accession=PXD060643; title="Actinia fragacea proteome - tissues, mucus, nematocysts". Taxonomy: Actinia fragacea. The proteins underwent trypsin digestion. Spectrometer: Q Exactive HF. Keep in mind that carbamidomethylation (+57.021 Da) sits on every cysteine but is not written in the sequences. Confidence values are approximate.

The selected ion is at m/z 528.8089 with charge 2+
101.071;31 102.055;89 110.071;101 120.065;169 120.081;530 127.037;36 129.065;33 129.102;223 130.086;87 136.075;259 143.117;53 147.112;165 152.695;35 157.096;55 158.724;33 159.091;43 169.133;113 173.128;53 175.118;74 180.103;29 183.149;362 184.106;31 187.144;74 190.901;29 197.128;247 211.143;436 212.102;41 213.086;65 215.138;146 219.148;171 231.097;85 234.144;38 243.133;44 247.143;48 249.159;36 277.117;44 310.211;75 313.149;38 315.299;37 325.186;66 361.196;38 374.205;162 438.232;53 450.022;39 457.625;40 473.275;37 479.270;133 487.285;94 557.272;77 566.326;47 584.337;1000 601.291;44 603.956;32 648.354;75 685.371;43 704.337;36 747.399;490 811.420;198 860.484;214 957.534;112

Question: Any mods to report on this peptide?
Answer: Modifications to report: none.

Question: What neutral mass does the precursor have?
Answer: Evaluating 2 × (m/z − 1.00728) gives 1055.603 Da.

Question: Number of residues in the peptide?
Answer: The peptide has 10 residues.

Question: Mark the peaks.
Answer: y1+ 147.112, y5+ 487.285, y6+ 584.337, y7+ 747.399, y7++ 374.205, y8+ 860.484, y9+ 957.534, y9++ 479.270, b2+ 197.128, b3+ 310.211, b4+ 473.275, y1-H2O+ 129.102, y1-NH3+ 130.086, y6-H2O+ 566.326, a2+ 169.133, internal GV 157.096, internal PL-CO 183.149, internal PL 211.143, internal PPSGV 438.232, imm Y 136.075

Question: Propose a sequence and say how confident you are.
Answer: VPLYPPSGVK (99%)

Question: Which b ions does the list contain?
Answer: b2, b3 and b4.

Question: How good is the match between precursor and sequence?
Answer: The calculated m/z comes out at 528.8080, for an error of +1.6 ppm.

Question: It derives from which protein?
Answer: Retinoid-inducible serine carboxypeptidase (LOC116295736, A0A6P8I3Y2, Actinia tenebrosa), residues 395 to 404.